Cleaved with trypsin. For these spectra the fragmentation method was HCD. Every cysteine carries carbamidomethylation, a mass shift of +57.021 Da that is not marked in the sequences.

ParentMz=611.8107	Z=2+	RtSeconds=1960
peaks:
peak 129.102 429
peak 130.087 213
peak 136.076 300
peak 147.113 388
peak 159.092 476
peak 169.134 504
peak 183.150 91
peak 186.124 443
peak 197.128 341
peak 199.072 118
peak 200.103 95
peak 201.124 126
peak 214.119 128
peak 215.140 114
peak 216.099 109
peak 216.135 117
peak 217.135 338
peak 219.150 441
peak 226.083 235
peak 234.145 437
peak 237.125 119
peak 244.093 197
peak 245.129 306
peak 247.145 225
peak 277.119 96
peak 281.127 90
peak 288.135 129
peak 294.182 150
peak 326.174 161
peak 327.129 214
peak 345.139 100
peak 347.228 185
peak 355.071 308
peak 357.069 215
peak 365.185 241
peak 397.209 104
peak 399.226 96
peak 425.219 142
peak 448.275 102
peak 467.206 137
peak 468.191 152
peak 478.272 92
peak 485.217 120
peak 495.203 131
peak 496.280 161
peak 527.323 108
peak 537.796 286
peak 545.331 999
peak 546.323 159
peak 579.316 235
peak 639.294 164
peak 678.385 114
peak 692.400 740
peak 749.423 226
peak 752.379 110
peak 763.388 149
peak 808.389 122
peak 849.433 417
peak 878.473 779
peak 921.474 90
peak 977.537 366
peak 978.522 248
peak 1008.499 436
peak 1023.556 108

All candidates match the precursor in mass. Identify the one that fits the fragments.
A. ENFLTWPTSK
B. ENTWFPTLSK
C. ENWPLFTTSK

Choose B, ENTWFPTLSK.

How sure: 0.99
Marked peaks: y5 545.331, y7 878.473, y6 692.400, Imm-W 159.092, y2 234.145, y1-18 129.102, y1 147.113, b2-18 226.083, b3-18 327.129, y1-17 130.087, b2 244.093, y3 347.228, y2-18 216.135, a2 216.099, y5-18 527.323, y4 448.275, b3 345.139, internal PTLS 399.226
Probable co-eluting peptide: FPVEAVTIMSK, 2+, precursor 611.33. Ions: b2 245.129, y3 365.185, y4 478.272, y5 579.316, y6 678.385, y7 749.423, y9 977.537